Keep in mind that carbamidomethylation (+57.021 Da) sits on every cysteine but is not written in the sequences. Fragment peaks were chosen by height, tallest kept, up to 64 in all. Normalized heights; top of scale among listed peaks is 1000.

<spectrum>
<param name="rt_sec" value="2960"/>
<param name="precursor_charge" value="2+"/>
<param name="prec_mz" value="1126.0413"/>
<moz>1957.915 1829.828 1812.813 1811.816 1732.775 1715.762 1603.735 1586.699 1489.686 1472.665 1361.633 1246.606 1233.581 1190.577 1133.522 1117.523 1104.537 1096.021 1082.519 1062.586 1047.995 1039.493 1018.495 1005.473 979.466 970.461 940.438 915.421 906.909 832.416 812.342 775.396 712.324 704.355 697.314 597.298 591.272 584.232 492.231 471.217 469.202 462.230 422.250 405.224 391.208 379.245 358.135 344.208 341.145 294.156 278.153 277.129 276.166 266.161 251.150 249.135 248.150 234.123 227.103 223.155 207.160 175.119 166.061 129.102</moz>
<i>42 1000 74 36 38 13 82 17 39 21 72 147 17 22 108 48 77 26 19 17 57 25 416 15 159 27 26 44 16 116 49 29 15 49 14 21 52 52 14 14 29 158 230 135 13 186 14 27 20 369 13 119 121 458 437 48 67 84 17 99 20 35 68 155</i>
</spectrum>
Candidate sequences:
- [+43.0058]-LHKPENQDIDWGALEGETR [99%]
Mods: carbamylation on the N-terminus | Chemical formula: C96H147N29O34 | Calculated mass: 2250.0665 Da | Share of listed intensity explained: 75% | Bonds covered: 17 of 18 | Protein: Plastin-2 (LCP1, P13796) | Residues: 377-395 | Taxon: Homo sapiens | Residues whose order the peaks leave open: G16-E17
What each peak is: 129.102 (a1), 175.119 (y1), 227.103 (PE internal), 266.161 (a2), 276.166 (y2), 294.156 (b2), 341.145 (PEN internal), 358.135 (NQD internal), 405.224 (b3-NH3), 422.250 (b3), 462.230 (y4), 469.202 (PENQ internal), 471.217 (NQDI internal), 584.232 (PENQD internal), 591.272 (y5), 697.314 (PENQDI internal), 704.355 (y6), 775.396 (y7), 832.416 (y8), 906.909 (y16-NH3²⁺), 915.421 (y16²⁺), 970.461 (y17-H2O²⁺), 979.466 (y17²⁺), 1005.473 (b8), 1018.495 (y9), 1047.995 (y18²⁺), 1117.523 (prec-NH3²⁺), 1133.522 (y10), 1233.581 (b10), 1246.606 (y11), 1361.633 (y12), 1472.665 (y13-NH3), 1489.686 (y13), 1586.699 (y14-NH3), 1603.735 (y14), 1715.762 (y15-NH3), 1732.775 (y15), 1811.816 (y16-H2O), 1812.813 (y16-NH3), 1829.828 (y16), 1957.915 (y17)

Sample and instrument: Sample: Homo sapiens. The sample: clinical group: histologically normal; time: adult; material: monocytes; extract: basic reversed-phase peptide fractionation; method: basic reversed-phase fractionation, LTQ Orbitrap Elite; fraction: 19. Fragmentation used: HCD.